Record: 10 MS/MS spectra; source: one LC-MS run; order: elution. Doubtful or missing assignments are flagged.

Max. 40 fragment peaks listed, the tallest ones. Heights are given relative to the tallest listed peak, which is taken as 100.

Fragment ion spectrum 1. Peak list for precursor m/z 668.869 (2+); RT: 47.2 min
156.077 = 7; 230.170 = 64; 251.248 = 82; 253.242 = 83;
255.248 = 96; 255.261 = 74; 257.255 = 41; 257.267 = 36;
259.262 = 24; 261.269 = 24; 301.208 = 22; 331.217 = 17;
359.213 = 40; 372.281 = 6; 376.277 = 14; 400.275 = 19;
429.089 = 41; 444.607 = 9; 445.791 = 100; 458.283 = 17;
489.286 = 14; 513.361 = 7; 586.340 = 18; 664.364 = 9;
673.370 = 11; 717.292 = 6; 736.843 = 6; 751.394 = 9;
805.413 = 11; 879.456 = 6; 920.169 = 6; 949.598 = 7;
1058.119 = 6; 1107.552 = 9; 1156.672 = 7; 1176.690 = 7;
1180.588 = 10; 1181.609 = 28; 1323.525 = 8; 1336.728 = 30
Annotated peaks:
- y1, 376.277
- y3, 664.364
- y4, 751.394
- y5, 879.456
- b1, 359.213
- b2, 458.283
- b3, 586.340
- b4, 673.370
- a1, 331.217
- precursor, 1336.728
- cleaved tag, 230.170
Suggested sequence: [TMT6plex]-EVQSC[Carbamidomethyl]QK[TMT6plex] [90%]
Mods: a TMT 6/10/11-plex tag on the N-terminus, carbamidomethylation on C5 and a TMT 6/10/11-plex tag on K7
Source protein: Plectin a (A0A3Q2EA17)
Position in protein: 1032-1038

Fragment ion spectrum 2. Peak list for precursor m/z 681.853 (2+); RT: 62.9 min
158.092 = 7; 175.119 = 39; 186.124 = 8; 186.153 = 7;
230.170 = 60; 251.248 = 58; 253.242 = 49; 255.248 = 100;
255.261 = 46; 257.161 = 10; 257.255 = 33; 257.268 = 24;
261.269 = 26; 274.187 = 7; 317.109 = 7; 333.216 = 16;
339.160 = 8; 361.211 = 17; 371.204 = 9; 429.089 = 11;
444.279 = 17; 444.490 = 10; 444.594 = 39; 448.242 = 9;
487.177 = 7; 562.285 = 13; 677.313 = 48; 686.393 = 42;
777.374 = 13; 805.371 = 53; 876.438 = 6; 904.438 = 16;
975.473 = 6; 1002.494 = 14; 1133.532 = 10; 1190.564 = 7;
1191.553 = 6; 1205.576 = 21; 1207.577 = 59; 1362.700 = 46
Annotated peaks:
- y1, 175.119
- y2, 274.187
- y6, 686.393
- y9, 1002.494
- b1, 361.211
- b2, 448.242
- b3, 562.285
- b4, 677.313
- b5, 805.371
- b6, 904.438
- b7, 975.473
- y1-NH3, 158.092
- y2-NH3, 257.161
- y3-NH3, 371.204
- a1, 333.216
- a5, 777.374
- a6, 876.438
- precursor, 1362.700
- int SND, 317.109
- cleaved tag, 230.170
Suggested sequence: [TMT6plex]-MSNDQVANVR [99%]
Mods: a TMT 6/10/11-plex tag on the N-terminus
Source protein: Protein phosphatase 2, regulatory subunit A, beta a (A0A3Q2EBT7)
Position in protein: 528-537

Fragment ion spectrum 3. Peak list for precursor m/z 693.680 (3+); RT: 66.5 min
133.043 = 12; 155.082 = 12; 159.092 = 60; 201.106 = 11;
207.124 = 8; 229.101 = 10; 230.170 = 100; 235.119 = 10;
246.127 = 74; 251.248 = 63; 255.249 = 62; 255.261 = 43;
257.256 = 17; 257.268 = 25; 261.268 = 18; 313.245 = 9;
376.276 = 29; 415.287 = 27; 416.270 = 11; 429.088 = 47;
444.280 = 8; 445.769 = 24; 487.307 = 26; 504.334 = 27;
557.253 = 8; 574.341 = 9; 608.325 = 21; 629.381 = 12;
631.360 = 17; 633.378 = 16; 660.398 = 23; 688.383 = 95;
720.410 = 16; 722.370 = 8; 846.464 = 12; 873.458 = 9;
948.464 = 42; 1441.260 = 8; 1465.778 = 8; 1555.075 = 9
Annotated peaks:
- y5, 608.325
- y6, 722.370
- y8, 948.464
- b2, 416.270
- b3, 487.307
- b4, 574.341
- b5, 631.360
- b6, 688.383
- immonium W, 159.092
- cleaved tag, 230.170
Suggested sequence: [TMT6plex]-SVASGGWQEPENPHAQR [99%]
Mods: a TMT 6/10/11-plex tag on the N-terminus
Source protein: Dynactin subunit 4 (A0A3Q2CZL2)
Position in protein: 127-143

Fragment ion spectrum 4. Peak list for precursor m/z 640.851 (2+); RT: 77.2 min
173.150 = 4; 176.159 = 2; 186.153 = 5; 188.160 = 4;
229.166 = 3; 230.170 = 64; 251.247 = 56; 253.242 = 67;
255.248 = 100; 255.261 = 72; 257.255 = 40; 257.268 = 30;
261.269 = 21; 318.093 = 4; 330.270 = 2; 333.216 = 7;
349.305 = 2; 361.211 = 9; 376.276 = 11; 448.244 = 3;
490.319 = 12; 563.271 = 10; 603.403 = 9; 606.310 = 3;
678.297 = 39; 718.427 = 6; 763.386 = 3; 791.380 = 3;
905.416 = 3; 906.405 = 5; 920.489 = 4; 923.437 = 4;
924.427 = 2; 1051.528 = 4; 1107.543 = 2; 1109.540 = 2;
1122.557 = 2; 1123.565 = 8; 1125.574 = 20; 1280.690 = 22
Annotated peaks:
- y1, 376.276
- y2, 490.319
- y3, 603.403
- y4, 718.427
- y6, 920.489
- b1, 361.211
- b2, 448.244
- b3, 563.271
- b4, 678.297
- b5, 791.380
- b6, 905.416
- a1, 333.216
- a5, 763.386
- precursor, 1280.690
- cleaved tag, 230.170
Suggested sequence: [TMT6plex]-MSDDINK[TMT6plex] [99%]
Mods: a TMT 6/10/11-plex tag on the N-terminus and a TMT 6/10/11-plex tag on K7

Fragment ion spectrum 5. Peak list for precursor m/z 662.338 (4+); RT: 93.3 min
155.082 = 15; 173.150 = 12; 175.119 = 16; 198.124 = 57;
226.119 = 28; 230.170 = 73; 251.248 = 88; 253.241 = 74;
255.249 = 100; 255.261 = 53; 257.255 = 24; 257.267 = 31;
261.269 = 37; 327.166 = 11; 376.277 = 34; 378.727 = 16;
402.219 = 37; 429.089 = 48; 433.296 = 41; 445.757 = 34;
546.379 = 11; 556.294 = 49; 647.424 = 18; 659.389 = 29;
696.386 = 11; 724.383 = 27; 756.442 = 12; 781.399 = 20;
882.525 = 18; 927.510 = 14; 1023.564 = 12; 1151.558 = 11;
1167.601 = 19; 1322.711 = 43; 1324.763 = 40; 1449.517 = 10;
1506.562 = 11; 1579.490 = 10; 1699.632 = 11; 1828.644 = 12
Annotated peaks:
- y1, 376.277
- y4, 659.389
- y5, 756.442
- y5++, 378.727
- b2, 402.219
- b4, 556.294
- b6, 724.383
- b7, 781.399
- b11, 1151.558
- a6, 696.386
- cleaved tag, 230.170
Suggested sequence: [TMT6plex]-GDPGPAGPSGEQGM[Oxidation]VGPPGPPGEK[TMT6plex] [75%]; alternatively [TMT6plex]-GDPGPAGPSGEQGMVGPP[Oxidation]GPPGEK[TMT6plex] [10%]
These differ only in where the modification sits.
Source protein: Collagen, type I, alpha 2 (A0A3Q2FX51)
Position in protein: 779-802

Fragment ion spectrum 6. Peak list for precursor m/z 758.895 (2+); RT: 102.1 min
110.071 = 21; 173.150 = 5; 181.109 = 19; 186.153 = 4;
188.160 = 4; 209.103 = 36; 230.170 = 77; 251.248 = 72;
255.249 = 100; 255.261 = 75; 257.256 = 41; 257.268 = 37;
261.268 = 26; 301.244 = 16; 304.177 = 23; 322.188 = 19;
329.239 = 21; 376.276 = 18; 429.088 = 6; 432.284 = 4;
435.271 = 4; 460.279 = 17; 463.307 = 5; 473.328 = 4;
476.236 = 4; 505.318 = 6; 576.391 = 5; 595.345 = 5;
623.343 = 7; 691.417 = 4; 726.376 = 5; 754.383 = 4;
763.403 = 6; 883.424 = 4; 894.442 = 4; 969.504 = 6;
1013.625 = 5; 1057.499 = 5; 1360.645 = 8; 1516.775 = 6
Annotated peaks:
- y1, 376.276
- y2, 505.318
- y4, 763.403
- y5, 894.442
- y6, 1057.499
- b1, 329.239
- b2, 460.279
- b3, 623.343
- b4, 754.383
- b5, 883.424
- a1, 301.244
- a2, 432.284
- a3, 595.345
- precursor, 1516.775
- cleaved tag, 230.170
Suggested sequence: [TMT6plex]-VMYMEEEK[TMT6plex] [99%]
Mods: a TMT 6/10/11-plex tag on the N-terminus and a TMT 6/10/11-plex tag on K8
Source protein: Heat shock protein 4b (A0A3Q2DAN5)
Position in protein: 103-110

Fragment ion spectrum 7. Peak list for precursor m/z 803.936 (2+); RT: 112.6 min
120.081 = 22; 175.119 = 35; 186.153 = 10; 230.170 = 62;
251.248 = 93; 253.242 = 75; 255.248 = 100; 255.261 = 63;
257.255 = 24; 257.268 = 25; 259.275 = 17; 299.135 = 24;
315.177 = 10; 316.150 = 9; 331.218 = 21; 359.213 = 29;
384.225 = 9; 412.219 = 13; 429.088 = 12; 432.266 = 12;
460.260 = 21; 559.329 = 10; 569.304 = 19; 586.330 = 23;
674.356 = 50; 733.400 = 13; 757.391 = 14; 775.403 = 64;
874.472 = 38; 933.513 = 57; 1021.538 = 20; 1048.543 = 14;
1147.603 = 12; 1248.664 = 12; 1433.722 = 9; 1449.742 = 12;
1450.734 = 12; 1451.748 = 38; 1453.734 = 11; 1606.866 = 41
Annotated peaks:
- y1, 175.119
- y5, 586.330
- y6, 733.400
- y8, 933.513
- y9, 1048.543
- y10, 1147.603
- y11, 1248.664
- b1, 359.213
- b2, 460.260
- b3, 559.329
- b4, 674.356
- b5, 775.403
- b6, 874.472
- b7, 1021.538
- y5-NH3, 569.304
- b5-H2O, 757.391
- a1, 331.218
- a2, 432.266
- precursor, 1606.866
- int PSN, 299.135
- int TVD, 316.150
- int PSNI, 412.219
- immonium F, 120.081
- cleaved tag, 230.170
Suggested sequence: [TMT6plex]-ETVDTVFPSNIR [99%]
Mods: a TMT 6/10/11-plex tag on the N-terminus

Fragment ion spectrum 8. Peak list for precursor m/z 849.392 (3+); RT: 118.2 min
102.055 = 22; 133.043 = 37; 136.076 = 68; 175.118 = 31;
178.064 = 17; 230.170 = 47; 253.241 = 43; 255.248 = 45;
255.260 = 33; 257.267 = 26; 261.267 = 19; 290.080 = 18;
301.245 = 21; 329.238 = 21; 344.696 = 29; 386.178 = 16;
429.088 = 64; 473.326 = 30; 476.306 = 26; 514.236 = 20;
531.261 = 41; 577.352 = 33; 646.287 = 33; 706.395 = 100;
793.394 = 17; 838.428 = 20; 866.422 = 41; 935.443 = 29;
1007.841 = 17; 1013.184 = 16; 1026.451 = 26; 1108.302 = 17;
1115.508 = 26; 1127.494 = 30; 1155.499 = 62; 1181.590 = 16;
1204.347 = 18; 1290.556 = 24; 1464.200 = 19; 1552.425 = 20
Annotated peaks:
- y1, 175.118
- y4, 531.261
- y5, 646.287
- y9, 1115.508
- b1, 329.238
- b2, 476.306
- b3, 577.352
- b4, 706.395
- b5, 866.422
- b6, 1026.451
- b7, 1155.499
- y3-NH3, 386.178
- y4-NH3, 514.236
- a1, 301.245
- a5, 838.428
- int EC[Carbamidomethyl], 290.080
- immonium E, 102.055
- immonium C(cam), 133.043
- immonium Y, 136.076
- cleaved tag, 230.170
Suggested sequence: [TMT6plex]-VFTEC[Carbamidomethyl]C[Carbamidomethyl]EYIQQNVDQNNR [99%]
Mods: a TMT 6/10/11-plex tag on the N-terminus, carbamidomethylation on C5 and carbamidomethylation on C6
Source protein: Anaphylatoxin-like domain-containing protein (A0A3Q2DTA9)
Position in protein: 536-553

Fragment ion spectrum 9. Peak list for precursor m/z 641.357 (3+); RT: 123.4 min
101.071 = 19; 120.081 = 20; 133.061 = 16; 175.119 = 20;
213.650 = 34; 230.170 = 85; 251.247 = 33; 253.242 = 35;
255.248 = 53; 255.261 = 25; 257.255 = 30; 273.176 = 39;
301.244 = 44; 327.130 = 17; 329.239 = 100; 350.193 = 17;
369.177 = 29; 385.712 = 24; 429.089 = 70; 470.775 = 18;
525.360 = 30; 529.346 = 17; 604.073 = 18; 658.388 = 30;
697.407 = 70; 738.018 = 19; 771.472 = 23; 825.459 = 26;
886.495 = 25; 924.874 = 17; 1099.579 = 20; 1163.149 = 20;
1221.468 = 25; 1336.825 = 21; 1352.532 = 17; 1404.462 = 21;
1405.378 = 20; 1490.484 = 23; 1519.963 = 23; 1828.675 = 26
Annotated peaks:
- y1, 175.119
- y4, 529.346
- y5, 658.388
- y6, 771.472
- y7, 886.495
- b1, 329.239
- b3, 525.360
- b5, 697.407
- b6, 825.459
- a1, 301.244
- int PND, 327.130
- int PVGD, 369.177
- immonium Q, 101.071
- cleaved tag, 230.170
Suggested sequence: [TMT6plex]-VPVGDQPNDIEIQIR [99%]
Mods: a TMT 6/10/11-plex tag on the N-terminus

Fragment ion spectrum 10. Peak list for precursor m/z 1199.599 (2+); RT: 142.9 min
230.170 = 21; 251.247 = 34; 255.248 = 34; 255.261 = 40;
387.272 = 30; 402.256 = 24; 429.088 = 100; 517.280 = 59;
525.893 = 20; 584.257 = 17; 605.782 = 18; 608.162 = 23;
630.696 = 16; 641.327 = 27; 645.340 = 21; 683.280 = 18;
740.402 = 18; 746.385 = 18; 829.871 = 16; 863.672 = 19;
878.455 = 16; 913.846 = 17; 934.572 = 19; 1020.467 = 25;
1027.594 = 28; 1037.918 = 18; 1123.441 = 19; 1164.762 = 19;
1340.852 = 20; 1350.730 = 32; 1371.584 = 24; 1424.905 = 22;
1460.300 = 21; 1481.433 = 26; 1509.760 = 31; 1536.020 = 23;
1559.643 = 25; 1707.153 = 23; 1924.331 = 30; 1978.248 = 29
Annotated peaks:
- y3, 387.272
- y9, 1027.594
- y12, 1350.730
- b2, 402.256
- b3, 517.280
- b4, 645.340
- b10, 1371.584
- int PPFAID, 641.327
- cleaved tag, 230.170
Suggested sequence: [TMT6plex]-TADQENC[Carbamidomethyl]PPEPPFAIDVIR [90%]
Mods: a TMT 6/10/11-plex tag on the N-terminus and carbamidomethylation on C7
Source protein: Solute carrier family 51 member A (A0A3Q2DUE3)
Position in protein: 8-26

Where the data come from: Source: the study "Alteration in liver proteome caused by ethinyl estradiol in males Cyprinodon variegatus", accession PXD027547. Source species: Cyprinodon variegatus. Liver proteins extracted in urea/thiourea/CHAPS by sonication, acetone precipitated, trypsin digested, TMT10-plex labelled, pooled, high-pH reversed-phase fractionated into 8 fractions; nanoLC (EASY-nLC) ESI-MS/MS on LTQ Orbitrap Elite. Proteins were subjected to digestion with trypsin. Tandem mass spectra were obtained on LTQ Orbitrap Elite.